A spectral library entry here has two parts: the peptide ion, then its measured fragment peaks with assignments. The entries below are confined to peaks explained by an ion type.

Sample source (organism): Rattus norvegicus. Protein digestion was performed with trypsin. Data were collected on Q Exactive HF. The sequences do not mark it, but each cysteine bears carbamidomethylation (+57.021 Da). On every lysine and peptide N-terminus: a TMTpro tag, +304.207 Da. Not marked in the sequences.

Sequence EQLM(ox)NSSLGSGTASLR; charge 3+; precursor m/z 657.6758
175.119 11 y1+
202.082 6 NS internal
262.086 7 M(ox)N internal
305.215 7 tag ion
434.257 14 b1+
446.272 4 y4+
534.322 5 a2+
562.316 59 b2+
604.342 15 y6+
647.406 9 a3+
675.400 77 b3+
691.374 21 y7+
730.385 7 y8-H2O+
748.396 100 y8+
758.437 8 b4-CH4SO+
822.435 38 b4+
861.480 34 y9+
872.480 8 b5-CH4SO+
930.499 5 y10-H2O+
936.479 7 b5+
948.512 38 y10+
959.513 5 b6-CH4SO+
1005.499 4 b6-H2O+
1023.511 9 b6+
1035.544 12 y11+
1110.542 5 b7+
1132.562 4 y12-NH3+
1149.587 16 y12+
Match probability: 99%